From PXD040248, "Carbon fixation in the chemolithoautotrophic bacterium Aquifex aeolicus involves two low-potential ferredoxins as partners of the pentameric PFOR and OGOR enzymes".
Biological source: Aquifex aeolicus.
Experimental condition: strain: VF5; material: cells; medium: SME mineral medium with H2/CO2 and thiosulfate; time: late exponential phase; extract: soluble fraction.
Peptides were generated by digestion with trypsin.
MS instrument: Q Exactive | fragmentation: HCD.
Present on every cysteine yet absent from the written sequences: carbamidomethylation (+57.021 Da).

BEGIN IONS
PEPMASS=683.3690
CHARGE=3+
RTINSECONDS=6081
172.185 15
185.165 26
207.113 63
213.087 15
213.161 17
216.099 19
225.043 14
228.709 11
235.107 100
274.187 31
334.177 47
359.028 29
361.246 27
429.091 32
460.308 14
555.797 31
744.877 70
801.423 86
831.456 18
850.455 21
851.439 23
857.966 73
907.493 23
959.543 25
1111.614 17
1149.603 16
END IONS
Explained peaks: {"361.25": "y3", "460.31": "y4", "831.46": "y7", "959.54": "y8", "744.88": "y13++", "801.42": "y14++", "857.97": "y15++", "907.49": "y16++", "235.11": "b2", "334.18": "b3", "207.11": "a2", "185.17": "internal VI-CO", "213.16": "internal VI"}
What it could be:
  YAVIIGEDEVKNQEVTIK (confidence 90%)
Modified residues: none
Explained intensity: 68%
Bond coverage: 8 of 17
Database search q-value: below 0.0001
From protein: Histidine--tRNA ligase (hisS, O66522)
Observed mass: 2047.085 Da